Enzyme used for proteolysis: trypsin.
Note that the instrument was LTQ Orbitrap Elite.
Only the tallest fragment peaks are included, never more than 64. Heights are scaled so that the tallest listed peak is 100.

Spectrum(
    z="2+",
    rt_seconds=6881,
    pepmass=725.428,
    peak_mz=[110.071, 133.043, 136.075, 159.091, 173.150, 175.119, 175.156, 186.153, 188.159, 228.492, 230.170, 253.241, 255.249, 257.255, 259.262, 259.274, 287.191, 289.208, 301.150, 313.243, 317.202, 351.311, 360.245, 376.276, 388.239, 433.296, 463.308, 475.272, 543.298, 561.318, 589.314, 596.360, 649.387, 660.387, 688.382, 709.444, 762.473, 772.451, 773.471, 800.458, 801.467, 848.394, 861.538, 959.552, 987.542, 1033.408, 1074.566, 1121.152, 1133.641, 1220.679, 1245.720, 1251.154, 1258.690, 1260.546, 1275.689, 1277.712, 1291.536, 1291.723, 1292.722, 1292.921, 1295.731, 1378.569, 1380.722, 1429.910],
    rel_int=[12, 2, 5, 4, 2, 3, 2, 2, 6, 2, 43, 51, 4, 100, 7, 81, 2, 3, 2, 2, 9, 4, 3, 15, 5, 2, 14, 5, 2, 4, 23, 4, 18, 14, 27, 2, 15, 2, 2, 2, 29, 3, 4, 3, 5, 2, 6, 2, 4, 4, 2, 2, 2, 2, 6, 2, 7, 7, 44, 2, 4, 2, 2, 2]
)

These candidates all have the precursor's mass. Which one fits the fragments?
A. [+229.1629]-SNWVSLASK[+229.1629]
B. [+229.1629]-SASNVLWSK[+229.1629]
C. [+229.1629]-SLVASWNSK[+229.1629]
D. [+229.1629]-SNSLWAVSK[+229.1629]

B fits best. Matched ions (b and y): 6 for A, 13 for B, 6 for C and 6 for D.

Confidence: 99%
Matched peaks: {"Imm-W": 159.09, "cleaved tag": 230.17, "a1": 289.21, "int. SNV": 301.15, "b1": 317.20, "a2": 360.25, "y1": 376.28, "b2": 388.24, "y2": 463.31, "b3": 475.27, "a4": 561.32, "b4": 589.31, "y3": 649.39, "a5": 660.39, "b5": 688.38, "y4": 762.47, "a6": 773.47, "b6": 801.47, "y5": 861.54, "a7": 959.55, "b7": 987.54, "y8": 1133.64}